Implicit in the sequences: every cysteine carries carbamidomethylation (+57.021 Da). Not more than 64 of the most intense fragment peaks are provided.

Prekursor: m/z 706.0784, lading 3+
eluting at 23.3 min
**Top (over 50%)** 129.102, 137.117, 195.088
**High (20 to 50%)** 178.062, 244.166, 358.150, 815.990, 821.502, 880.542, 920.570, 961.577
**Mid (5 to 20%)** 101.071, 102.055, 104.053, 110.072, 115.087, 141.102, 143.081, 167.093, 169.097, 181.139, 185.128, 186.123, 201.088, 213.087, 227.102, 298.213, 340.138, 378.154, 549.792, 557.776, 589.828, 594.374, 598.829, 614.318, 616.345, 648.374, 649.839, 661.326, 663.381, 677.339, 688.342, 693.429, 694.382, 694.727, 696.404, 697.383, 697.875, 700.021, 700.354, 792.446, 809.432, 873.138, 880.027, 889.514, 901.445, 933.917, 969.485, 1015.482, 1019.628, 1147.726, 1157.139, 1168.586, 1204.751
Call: GHYKGQQIGKVVQVYRKK
Estimated confidence: near certain
Alternatives: none
PTMs: none | Monoisotopic mass: 2115.2065 Da | Precursor mass error: +3.2 ppm | Matched intensity: 49% | Backbone bonds with an ion: 10 of 17 | Precursor neutral mass: 2115.213 Da
Fragment ions:
- 101.071: immonium Q
- 110.072: immonium H
- 129.102: y1-H2O
- 167.093: a2
- 186.123: int KG
- 195.088: b2
- 340.138: b3-H2O
- 358.150: b3
- 589.828: b11-H2O++
- 594.374: y4
- 598.829: b11++
- 648.374: b12++
- 693.429: y5
- 815.990: y14++
- 821.502: y6
- 880.027: y15++
- 920.570: y7
- 961.577: y16++
- 969.485: b9
- 1019.628: y8
- 1147.726: y9
- 1204.751: y10

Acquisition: The sample derives from Homo sapiens. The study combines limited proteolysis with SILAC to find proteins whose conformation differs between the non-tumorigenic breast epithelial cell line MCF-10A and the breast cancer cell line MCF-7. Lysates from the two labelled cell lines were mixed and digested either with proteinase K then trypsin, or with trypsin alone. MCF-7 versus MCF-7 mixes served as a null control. Experimental condition: material: cell lysate; method: SILAC, Q Exactive; silac pair: MCF-10A vs MCF-7. Digestion protease: trypsin. Acquired with HCD fragmentation.